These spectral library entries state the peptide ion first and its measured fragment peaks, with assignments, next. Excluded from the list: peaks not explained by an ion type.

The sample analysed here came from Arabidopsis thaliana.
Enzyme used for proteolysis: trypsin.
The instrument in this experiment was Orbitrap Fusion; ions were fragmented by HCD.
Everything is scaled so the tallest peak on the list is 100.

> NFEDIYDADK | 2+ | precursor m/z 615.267
(968.423 66%) <y8>
(950.402 28%) <b8-H2O>
(839.378 65%) <y7>
(724.351 24%) <y6>
(611.268 51%) <y5>
(448.202 26%) <y4>
(333.178 31%) <y3>
(262.145 11%) <y2>
(262.117 16%) <b2>
(244.133 8%) <y2-H2O>
(234.124 100%) <a2>
(147.112 17%) <y1>
(136.075 22%) <Y immonium>
(129.102 16%) <y1-H2O>
(120.080 59%) <F immonium>
(102.055 11%) <E immonium>
(88.039 11%) <D immonium>
(87.055 5%) <a1>
(86.096 13%) <L/I immonium>
Reliability: 0.99

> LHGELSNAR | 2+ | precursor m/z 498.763
(746.380 100%) <y7>
(689.360 14%) <y6>
(560.318 10%) <y5>
(447.227 8%) <y4>
(442.223 77%) <y8^2>
(437.216 6%) <b4>
(433.215 9%) <y8-H2O^2>
(251.150 43%) <b2>
(223.155 15%) <a2>
(110.071 23%) <H immonium>
Reliability: 0.99

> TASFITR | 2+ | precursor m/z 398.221
(694.389 8%) <y6>
(623.352 72%) <y5>
(605.340 5%) <y5-H2O>
(536.318 20%) <y4>
(389.251 31%) <y3>
(276.167 12%) <y2>
(259.141 7%) <y2-NH3>
(242.111 7%) <b3-H2O>
(235.108 15%) <int. SF>
(215.138 8%) <int. IT>
(207.113 24%) <int. SF-CO>
(175.119 23%) <y1>
(173.092 29%) <b2>
(145.097 100%) <a2>
(120.081 9%) <F immonium>
(86.096 16%) <L/I immonium>
(74.060 30%) <a1>
Reliability: 0.99

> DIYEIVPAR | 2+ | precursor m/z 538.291
(847.476 35%) <y7>
(684.409 51%) <y6>
(555.369 76%) <y5>
(442.280 39%) <y4>
(343.212 41%) <y3>
(201.126 100%) <a2>
(136.077 86%) <Y immonium>
(86.097 31%) <L/I immonium>
Reliability: 0.99

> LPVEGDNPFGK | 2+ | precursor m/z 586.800
(1059.515 13%) <y10>
(962.459 51%) <y9>
(863.391 88%) <y8>
(845.385 17%) <y8-H2O>
(734.347 39%) <y7>
(725.344 8%) <b7>
(562.299 14%) <y5>
(530.260 100%) <y10^2>
(448.256 30%) <y4>
(326.172 17%) <int. PVE>
(211.144 35%) <b2>
(204.134 14%) <y2>
(197.128 29%) <int. PV>
(183.149 22%) <a2>
(169.133 46%) <int. PV-CO>
(147.113 9%) <y1>
(129.102 9%) <y1-H2O>
(120.081 10%) <F immonium>
(86.096 16%) <L/I immonium>
(84.080 4%) <K-NH3 immonium>
Reliability: 0.99